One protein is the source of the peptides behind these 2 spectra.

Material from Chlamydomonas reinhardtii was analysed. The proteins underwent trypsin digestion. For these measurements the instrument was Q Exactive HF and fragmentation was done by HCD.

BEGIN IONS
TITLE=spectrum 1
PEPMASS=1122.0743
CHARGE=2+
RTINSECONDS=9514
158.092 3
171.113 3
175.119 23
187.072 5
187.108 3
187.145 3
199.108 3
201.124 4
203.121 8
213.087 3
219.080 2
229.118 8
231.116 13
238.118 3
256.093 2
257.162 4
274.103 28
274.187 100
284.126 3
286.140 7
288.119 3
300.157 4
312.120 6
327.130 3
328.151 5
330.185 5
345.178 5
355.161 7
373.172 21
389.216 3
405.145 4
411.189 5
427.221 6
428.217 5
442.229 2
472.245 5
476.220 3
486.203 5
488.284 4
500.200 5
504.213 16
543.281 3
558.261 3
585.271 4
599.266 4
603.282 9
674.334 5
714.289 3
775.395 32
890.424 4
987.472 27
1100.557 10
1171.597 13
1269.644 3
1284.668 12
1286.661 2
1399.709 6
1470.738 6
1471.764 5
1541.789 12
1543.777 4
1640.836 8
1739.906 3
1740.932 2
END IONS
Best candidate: SGEVMVVAADLALPDTGEVDVR 99%
Peaks accounted for: y(1)-NH3 158.092, int(VA) 171.113, y(1) 175.119, int(GE) 187.072, int(EV-CO) 201.124, int(VM-CO) 203.121, int(PD) 213.087, int(EV) 229.118, int(VM) 231.116, b(3)-H2O 256.093, y(2)-NH3 257.162, b(3) 274.103, y(2) 274.187, int(GEV) 286.140, int(TGE) 288.119, int(ADL) 300.157, int(VMV) 330.185, a(4) 345.178, b(4)-H2O 355.161, b(4) 373.172, y(3) 389.216, int(LPDT) 427.221, a(5) 476.220, b(5)-H2O 486.203, y(4) 488.284, int(PDTGE) 500.200, b(5) 504.213, b(6)-H2O 585.271, int(PDTGEV) 599.266, b(6) 603.282, y(7) 775.395, y(8) 890.424, y(9) 987.472, y(10) 1100.557, y(11) 1171.597, y(12) 1284.668, y(13) 1399.709, y(14) 1470.738, y(15) 1541.789, y(16) 1640.836, y(17) 1739.906

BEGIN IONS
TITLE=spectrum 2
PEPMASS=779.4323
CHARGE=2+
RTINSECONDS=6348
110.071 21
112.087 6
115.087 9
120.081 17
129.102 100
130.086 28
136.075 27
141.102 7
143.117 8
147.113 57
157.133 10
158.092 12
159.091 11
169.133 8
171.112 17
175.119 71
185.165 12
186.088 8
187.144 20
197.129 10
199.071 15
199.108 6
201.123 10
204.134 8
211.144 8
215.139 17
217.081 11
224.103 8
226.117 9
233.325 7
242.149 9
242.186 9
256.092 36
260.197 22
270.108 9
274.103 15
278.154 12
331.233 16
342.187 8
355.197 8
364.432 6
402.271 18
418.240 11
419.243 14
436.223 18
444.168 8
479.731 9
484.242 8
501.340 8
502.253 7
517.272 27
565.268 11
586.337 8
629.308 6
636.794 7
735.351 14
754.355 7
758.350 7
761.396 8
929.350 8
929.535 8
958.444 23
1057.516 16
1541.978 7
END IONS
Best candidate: DTGLKNEEAVVAALK 99%
Peaks accounted for: y(1)-H2O 129.102, y(1)-NH3 130.086, y(1) 147.113, b(2)-H2O 199.071, b(2) 217.081, int(VAA) 242.149, y(2)-H2O 242.186, b(3)-H2O 256.092, y(2) 260.197, b(3) 274.103, y(3) 331.233, y(4) 402.271, b(9)++ 479.731, y(5) 501.340, y(11)++ 586.337, y(9) 929.535, b(9) 958.444, b(10) 1057.516

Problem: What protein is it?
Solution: cGMP-dependent protein kinase (CPKG1, Q695H0).

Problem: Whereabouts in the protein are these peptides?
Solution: DTGLKNEEAVVAALK (536-550), SGEVMVVAADLALPDTGEVDVR (597-618).

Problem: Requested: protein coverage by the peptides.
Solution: The coverage comes to 37 of 1027 residues, or 4%.